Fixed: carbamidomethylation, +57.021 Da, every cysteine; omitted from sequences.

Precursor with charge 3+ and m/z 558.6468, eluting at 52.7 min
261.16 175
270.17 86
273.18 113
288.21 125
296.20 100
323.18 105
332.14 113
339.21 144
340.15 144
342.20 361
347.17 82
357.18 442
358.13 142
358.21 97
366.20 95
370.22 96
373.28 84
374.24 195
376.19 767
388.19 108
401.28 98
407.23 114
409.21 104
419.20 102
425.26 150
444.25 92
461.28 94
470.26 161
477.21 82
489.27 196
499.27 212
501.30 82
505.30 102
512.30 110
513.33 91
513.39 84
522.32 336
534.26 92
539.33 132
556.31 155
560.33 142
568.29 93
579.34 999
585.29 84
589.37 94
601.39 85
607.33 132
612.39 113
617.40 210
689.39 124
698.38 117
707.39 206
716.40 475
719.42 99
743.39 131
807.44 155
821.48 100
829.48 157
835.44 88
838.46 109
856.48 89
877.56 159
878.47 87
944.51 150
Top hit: FLDILQDLHGPHLR 0.99
Modifications: none; Molecular formula: C77H120N22O20; Calculated monoisotopic mass: 1672.9049 Da; Share of listed intensity explained: 48%; Cleavages seen: 10 of 13; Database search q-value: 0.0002; Observed mass: 1672.919 Da
Interpreted peaks: 579.34 -> y5; 376.19 -> b3; 716.40 -> y6; 357.18 -> int. LQD; 342.20 -> int. LDI; 522.32 -> y4; 707.39 -> y12++; 489.27 -> b4; 261.16 -> b2; 470.26 -> int. DILQ; 829.48 -> y7; 425.26 -> y3; 944.51 -> y8; 288.21 -> y2; 698.38 -> y12-H2O++; 505.30 -> y4-NH3; 568.29 -> b10-NH3++

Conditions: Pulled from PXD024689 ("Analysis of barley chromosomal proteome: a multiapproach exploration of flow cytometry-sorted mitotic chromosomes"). Biological source: Hordeum vulgare. Sample details: strain: Morex. The peptides result from digestion with trypsin. Measured on maXis.